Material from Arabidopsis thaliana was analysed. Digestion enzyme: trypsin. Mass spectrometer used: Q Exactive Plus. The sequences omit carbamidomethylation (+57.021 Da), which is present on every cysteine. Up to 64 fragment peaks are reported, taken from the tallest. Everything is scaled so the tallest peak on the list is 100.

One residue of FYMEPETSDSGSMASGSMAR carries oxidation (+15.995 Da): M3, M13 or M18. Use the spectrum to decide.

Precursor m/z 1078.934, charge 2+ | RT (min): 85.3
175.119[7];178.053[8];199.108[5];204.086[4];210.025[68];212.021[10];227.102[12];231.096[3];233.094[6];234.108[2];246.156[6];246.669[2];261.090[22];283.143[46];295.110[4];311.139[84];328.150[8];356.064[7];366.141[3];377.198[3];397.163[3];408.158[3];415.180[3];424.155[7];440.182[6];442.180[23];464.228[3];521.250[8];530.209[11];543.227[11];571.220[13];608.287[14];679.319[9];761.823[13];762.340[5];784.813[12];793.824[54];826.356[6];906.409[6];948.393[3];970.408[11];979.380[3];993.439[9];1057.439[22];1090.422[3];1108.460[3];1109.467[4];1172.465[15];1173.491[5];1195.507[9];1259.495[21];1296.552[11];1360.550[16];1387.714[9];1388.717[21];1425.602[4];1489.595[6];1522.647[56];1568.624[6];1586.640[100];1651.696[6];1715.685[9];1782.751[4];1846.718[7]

M13, not M18, is consistent with y5 at 521.250, y6 at 608.287 and y7 at 679.319. M13 accounts for b3 at 442.180, y16(2+) at 793.824 and y16 at 1586.640, which M3 cannot do. The residue carrying it is M13: FYMEPETSDSGSM[Oxidation]ASGSMAR.

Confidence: near certain, 99%
Marked peaks:
  1586.640 y16
  311.139 b2
  1522.647 y16-CH4SO
  793.824 y16(2+)
  283.143 a2
  442.180 b3
  261.090 internal ME
  1057.439 y11
  1259.495 y13
  1360.550 y14
  1172.465 y12
  608.287 y6
  761.823 y16-CH4SO(2+)
  571.220 b4
  227.102 internal EP
  784.813 y16-H2O(2+)
  1296.552 y14-CH4SO
  970.408 y10
  530.209 internal PETSD
  543.227 a4
  1715.685 y17
  1195.507 y13-CH4SO
  993.439 y11-CH4SO
  679.319 y7
  328.150 internal PET
  521.250 y5
  175.119 y1
  1846.718 y18
  424.155 internal YME
  1568.624 y16-H2O
  906.409 y10-CH4SO
  233.094 internal ME-CO
  1651.696 y17-CH4SO
  1489.595 y15
  826.356 y8
  246.156 y2
  199.108 internal EP-CO
  295.110 internal YM
  377.198 y3
  464.228 y4
  415.180 internal PETS
  231.096 internal ET